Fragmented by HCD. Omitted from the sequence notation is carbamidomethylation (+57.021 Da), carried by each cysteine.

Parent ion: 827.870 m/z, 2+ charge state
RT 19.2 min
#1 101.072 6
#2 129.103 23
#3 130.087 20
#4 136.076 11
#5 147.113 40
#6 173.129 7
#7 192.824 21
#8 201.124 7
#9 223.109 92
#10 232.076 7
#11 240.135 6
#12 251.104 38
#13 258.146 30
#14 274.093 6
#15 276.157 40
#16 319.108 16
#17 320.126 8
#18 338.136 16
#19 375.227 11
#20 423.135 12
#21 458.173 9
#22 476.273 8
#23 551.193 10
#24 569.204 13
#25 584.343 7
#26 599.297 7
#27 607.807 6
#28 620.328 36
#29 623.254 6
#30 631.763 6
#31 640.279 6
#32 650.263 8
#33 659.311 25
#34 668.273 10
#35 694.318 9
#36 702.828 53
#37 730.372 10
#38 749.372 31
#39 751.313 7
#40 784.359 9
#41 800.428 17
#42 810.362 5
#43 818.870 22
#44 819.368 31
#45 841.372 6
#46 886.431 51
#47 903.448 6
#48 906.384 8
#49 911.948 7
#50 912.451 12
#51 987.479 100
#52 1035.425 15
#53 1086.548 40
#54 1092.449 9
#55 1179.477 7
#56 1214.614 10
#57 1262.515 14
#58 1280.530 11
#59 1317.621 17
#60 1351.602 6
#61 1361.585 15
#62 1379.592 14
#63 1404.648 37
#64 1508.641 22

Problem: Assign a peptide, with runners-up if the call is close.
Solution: YSCQVMHEGSTVEK [98%]

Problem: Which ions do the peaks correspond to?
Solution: 147.113 is y1, 276.157 is y2, 375.227 is y3, 476.273 is y4, 620.328 is y6, 749.372 is y7, 886.431 is y8, 251.104 is b2, 129.103 is y1-H2O, 130.087 is y1-NH3, 258.146 is y2-H2O, 223.109 is a2, 818.870 is precursor-H2O++, 173.129 is TV-CO internal, 201.124 is TV internal, 101.072 is imm. Q, 136.076 is imm. Y, 819.368 is precursor-H2O++ isotope

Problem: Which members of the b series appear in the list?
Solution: b2.

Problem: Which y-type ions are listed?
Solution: y1, y2, y3, y4, y6, y7 and y8.

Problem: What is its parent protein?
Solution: Immunoglobulin lambda-like polypeptide 1 (IGLL1, P15814), residues 192 to 205.

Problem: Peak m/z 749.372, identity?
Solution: The peak at m/z 749.372 belongs to y7, i.e. the last 7 residues (EGSTVEK), charge 1+.